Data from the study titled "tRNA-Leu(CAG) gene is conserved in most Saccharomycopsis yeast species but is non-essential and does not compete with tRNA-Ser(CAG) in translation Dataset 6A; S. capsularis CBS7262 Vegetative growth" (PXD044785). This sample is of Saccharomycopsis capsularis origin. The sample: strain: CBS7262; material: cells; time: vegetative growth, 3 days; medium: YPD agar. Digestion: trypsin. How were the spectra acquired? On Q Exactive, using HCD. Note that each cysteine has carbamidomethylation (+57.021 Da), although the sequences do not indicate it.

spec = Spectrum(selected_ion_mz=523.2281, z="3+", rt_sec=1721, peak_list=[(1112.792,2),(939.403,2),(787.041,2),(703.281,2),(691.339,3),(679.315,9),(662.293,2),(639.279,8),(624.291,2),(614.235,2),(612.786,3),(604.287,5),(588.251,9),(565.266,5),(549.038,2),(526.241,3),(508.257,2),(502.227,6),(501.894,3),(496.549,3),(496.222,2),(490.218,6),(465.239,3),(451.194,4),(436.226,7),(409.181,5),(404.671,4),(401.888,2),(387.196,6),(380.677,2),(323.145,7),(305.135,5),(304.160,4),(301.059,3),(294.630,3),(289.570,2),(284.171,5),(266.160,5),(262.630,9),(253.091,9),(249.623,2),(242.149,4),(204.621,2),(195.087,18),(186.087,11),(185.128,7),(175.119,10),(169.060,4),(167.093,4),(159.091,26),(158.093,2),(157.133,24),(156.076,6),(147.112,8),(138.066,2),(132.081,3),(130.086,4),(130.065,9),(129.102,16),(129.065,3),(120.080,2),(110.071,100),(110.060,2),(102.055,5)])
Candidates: {"HGQIENWDHM[Oxidation]ER": 0.99}
Elemental formula: C65H94N22O22S; Precursor mass error: -0.6 ppm; Backbone bonds with an ion: 10 of 11; Observed mass: 1566.662 Da
Peak labels: 175.12 is y1, 304.16 is y2, 451.19 is y3, 588.25 is y4, 294.63 is y4(2+), 703.28 is y5, 195.09 is b2, 323.15 is b3, 436.23 is b4, 565.27 is b5, 679.32 is b6, 158.09 is y1-NH3, 387.20 is y3-CH4SO, 262.63 is y4-CH4SO(2+), 639.28 is y5-CH4SO, 939.40 is y7-CH4SO, 305.14 is b3-H2O, 662.29 is b6-NH3, 167.09 is a2, 501.89 is precursor-CH4SO(3+), 186.09 is internal GQ, 242.15 is internal QI, 253.09 is internal DH, 102.06 is imm E, 110.07 is imm H, 159.09 is imm W